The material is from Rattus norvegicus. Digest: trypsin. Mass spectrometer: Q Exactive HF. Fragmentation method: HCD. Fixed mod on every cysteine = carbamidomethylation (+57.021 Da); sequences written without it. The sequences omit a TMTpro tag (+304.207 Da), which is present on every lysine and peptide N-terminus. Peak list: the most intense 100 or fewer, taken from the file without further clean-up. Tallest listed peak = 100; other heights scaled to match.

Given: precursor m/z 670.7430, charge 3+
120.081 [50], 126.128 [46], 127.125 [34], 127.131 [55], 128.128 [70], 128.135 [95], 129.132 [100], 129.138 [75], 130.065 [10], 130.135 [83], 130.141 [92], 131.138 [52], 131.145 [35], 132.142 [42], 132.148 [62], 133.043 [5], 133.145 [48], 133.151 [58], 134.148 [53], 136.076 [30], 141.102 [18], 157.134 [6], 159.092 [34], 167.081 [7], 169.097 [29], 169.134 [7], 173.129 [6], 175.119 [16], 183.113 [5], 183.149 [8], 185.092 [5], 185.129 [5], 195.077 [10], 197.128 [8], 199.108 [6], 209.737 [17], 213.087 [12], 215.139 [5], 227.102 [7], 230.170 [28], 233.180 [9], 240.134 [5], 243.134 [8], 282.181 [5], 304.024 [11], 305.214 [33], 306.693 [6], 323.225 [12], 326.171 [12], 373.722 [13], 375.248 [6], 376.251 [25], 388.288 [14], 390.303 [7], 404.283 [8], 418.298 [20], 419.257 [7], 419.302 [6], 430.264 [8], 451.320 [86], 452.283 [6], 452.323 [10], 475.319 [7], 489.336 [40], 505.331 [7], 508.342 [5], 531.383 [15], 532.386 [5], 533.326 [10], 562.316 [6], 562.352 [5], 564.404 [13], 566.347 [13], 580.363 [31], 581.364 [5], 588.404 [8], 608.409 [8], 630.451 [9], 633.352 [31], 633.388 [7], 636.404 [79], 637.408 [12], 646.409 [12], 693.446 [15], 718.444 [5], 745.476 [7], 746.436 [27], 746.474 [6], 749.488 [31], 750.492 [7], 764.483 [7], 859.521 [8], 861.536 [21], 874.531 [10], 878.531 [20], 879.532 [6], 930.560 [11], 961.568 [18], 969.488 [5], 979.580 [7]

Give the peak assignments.
451.320 = y1 +K, 580.363 = y2 +E, 693.446 = y3 +I, 764.483 = y4 +A, 861.536 = y5 +P, 376.251 = b1 +A, 489.336 = b2 +L, 636.404 = b3 +F, 749.488 = b4 +L, 878.531 = b5 +E, 979.580 = b6 +T, 562.352 = y2-H2O, 746.474 = y4-H2O, 961.568 = b6-H2O, 608.409 = a3, 240.134 = internal-APA, 282.181 = internal-PAI, 120.081 = Imm-F, 305.214 = whole tag, 126.128 = tag reporter, 127.125 = tag reporter, 127.131 = tag reporter, 128.128 = tag reporter, 128.135 = tag reporter, 129.132 = tag reporter, 129.138 = tag reporter, 130.135 = tag reporter, 130.141 = tag reporter, 131.138 = tag reporter, 131.145 = tag reporter, 132.142 = tag reporter, 132.148 = tag reporter, 133.145 = tag reporter, 133.151 = tag reporter, 134.148 = tag reporter, 452.323 = y1 iso1, 581.364 = y2 iso1, 637.408 = b3 iso1, 750.492 = b4 iso1, 879.532 = b5 iso1

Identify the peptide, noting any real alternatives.
1. ALFLETVAPAIEK	0.99

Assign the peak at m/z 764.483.
The peak at m/z 764.483 belongs to y4, i.e. the last 4 residues (AIEK), charge 1+.

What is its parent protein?
Large ribosomal subunit protein mL41 (Mrpl41, Q5BJX1), residues 87 to 99 (other genes whose proteins hold it: 1).

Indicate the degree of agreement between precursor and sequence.
Since the calculated m/z is 670.7425, the error works out to +0.7 ppm.